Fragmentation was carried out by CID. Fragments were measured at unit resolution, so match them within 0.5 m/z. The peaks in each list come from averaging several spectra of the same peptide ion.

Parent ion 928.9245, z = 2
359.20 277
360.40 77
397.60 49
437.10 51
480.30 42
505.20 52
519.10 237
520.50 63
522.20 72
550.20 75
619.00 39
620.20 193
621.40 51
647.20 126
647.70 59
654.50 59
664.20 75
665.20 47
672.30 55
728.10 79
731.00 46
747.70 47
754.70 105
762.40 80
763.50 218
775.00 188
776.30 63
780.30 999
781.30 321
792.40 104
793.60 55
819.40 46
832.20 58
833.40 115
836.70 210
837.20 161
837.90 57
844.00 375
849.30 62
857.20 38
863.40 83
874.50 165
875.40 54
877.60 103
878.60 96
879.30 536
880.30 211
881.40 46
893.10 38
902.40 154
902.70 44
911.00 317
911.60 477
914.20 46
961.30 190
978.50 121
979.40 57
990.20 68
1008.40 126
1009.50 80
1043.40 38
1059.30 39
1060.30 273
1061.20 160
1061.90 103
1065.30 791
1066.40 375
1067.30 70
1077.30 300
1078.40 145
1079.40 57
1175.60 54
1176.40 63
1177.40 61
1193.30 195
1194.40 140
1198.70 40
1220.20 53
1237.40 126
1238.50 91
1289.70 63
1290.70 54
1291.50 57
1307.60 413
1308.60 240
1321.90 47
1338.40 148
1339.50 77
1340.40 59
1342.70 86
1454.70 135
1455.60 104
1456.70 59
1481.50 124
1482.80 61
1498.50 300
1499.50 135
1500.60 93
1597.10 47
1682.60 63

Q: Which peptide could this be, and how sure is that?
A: ALFAFNQGEVC(cam)TC(cam)PSR
Confidence: 0.99

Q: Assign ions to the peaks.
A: 359.20 [y3] | 519.10 [y4] | 620.20 [y5] | 780.30 [y6] | 879.30 [y7] | 1008.40 [y8] | 1065.30 [y9] | 1193.30 [y10] | 1307.60 [y11] | 1454.70 [y12] | 763.50 [y13++] | 836.70 [y14++] | 550.20 [b5] | 664.20 [b6] | 792.40 [b7] | 849.30 [b8] | 978.50 [b9] | 1077.30 [b10] | 1237.40 [b11] | 1338.40 [b12] | 1498.50 [b13] | 1682.60 [b15] | 990.20 [y8-H2O] | 1176.40 [y10-NH3] | 647.20 [b6-NH3] | 832.20 [b8-NH3] | 961.30 [b9-NH3] | 1059.30 [b10-H2O] | 1060.30 [b10-NH3] | 1481.50 [b13-NH3] | 522.20 [a5] | 360.40 [y3 M+1] | 781.30 [y6 M+1] | 793.60 [b7 M+1] | 880.30 [y7 M+1] | 979.40 [b9 M+1] | 1009.50 [y8 M+1] | 1061.20 [b10-NH3 M+1] | 1066.40 [y9 M+1] | 1078.40 [b10 M+1] | 1194.40 [y10 M+1] | 1238.50 [b11 M+1] | 1308.60 [y11 M+1] | 1339.50 [b12 M+1] | 1455.60 [y12 M+1] | 1499.50 [b13 M+1]

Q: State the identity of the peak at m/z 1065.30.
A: The peak at m/z 1065.30 comes from y9, that is, the last 9 residues (GEVCTCPSR), charge 1+.

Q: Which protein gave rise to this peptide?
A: Aldehyde dehydrogenase B (aldB, P37685), residues 297 to 312.

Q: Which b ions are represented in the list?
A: b5, b6, b7, b8, b9, b10, b11, b12, b13 and b15.

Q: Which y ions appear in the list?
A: y3, y4, y5, y6, y7, y8, y9, y10, y11, y12, y13 and y14.